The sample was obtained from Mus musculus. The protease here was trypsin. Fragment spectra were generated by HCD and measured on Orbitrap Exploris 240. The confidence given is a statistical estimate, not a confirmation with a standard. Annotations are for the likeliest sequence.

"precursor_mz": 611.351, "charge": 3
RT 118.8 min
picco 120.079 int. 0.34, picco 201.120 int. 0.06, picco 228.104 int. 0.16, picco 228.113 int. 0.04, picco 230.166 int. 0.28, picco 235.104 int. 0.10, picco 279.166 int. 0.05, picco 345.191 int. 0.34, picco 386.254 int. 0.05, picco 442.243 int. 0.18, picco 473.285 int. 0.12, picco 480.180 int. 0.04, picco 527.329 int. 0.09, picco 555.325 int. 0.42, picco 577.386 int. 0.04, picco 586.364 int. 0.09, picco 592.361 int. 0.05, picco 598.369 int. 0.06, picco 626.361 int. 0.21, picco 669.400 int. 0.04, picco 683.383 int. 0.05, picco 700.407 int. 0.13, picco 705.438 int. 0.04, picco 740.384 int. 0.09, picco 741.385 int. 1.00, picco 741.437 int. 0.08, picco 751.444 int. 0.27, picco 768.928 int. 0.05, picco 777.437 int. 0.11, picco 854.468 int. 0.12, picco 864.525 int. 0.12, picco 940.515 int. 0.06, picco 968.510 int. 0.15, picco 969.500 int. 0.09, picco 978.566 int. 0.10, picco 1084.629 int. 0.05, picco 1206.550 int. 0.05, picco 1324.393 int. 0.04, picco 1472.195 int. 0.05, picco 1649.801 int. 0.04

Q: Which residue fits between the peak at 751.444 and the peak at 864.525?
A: A difference of 113.081 is observed; it matches leucine or isoleucine (L/I), residue mass 113.084.

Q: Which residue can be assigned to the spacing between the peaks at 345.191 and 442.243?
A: The gap is 97.052, which matches proline (P), residue mass 97.053.

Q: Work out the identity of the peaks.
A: 120.079 imm F, 230.166 whole tag, 279.166 y2, 345.191 b1, 442.243 b2, 473.285 internal-K[+229.1629]D, 527.329 a3, 555.325 b3, 586.364 internal-IK[+229.1629]D, 598.369 a4, 626.361 b4, 700.407 internal-NIK[+229.1629]D, 741.385 b5, 751.444 y4, 768.928 b10-NH3 2+, 777.437 b10 2+, 854.468 b6, 864.525 y5, 940.515 a7, 968.510 b7, 978.566 y6

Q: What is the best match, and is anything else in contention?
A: [+229.1629]-DPLADLNIK[+229.1629]DFL [secure]

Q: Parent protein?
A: Clathrin coat assembly protein AP180 (Snap91, Q61548), residues 890 to 901.